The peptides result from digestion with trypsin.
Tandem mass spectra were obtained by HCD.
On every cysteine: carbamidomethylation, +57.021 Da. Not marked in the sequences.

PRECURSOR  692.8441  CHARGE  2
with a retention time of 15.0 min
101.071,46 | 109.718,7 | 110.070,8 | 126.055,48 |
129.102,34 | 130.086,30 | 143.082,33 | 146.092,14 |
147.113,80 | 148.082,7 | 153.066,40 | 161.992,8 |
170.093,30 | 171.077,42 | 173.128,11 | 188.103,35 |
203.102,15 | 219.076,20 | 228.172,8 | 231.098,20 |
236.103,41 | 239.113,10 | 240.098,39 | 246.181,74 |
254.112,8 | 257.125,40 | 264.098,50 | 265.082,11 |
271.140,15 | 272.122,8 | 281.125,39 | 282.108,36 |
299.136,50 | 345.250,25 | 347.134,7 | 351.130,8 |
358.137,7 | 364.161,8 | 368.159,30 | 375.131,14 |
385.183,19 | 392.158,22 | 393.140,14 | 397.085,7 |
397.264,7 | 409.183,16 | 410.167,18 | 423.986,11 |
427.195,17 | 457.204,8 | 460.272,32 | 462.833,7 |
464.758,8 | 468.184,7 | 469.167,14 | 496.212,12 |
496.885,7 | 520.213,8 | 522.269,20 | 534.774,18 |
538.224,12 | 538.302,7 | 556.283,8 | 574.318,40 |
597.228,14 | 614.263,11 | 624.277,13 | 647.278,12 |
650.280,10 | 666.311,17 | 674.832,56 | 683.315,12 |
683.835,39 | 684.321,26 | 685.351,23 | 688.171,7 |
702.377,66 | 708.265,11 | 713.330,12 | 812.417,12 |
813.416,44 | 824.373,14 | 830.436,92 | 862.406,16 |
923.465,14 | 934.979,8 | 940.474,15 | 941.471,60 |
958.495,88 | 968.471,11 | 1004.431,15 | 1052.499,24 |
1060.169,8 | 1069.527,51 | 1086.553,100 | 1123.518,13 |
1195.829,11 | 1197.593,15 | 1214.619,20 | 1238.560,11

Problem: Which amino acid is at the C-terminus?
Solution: Lysine, written K.

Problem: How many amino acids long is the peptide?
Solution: Number of residues: 11.

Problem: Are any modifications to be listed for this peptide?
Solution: Yes, the following: acetylation on the N-terminus.

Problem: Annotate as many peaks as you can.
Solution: y1+ (147.113) | y2+ (246.181) | y3+ (345.250) | y4+ (460.272) | y5+ (574.318) | y6+ (702.377) | y7+ (830.436) | y8+ (958.495) | y9+ (1086.553) | y10+ (1214.619) | b1+ (171.077) | b2+ (299.136) | b3+ (427.195) | b5+ (683.315) | y1-H2O+ (129.102) | y1-NH3+ (130.086) | y2-H2O+ (228.172) | y6-NH3+ (685.351) | y7-H2O+ (812.417) | y7-NH3+ (813.416) | y8-NH3+ (941.471) | y9-NH3+ (1069.527) | y9-H2O++ (534.774) | y10-NH3+ (1197.593) | b2-H2O+ (281.125) | b2-NH3+ (282.108) | b3-H2O+ (409.183) | b3-NH3+ (410.167) | b4-NH3+ (538.224) | a1+ (143.082) | a2+ (271.140) | precursor-H2O++ (683.835) | int. QQ (257.125) | int. QND (358.137) | int. QQQ (385.183) | int. QNDV (457.204) | imm. Q (101.071)

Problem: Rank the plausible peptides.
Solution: [Acetyl]-QQQQQQNDVVK - almost certain

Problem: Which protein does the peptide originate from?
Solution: Ras-related protein Rab-35 (RAB35, Q15286), residues 179 to 189.

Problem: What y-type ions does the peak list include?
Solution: y1, y2, y3, y4, y5, y6, y7, y8, y9 and y10.

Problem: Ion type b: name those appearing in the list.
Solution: b1, b2, b3 and b5.

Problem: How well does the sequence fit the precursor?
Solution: Calculation gives m/z 692.8444, hence an error of -0.4 ppm.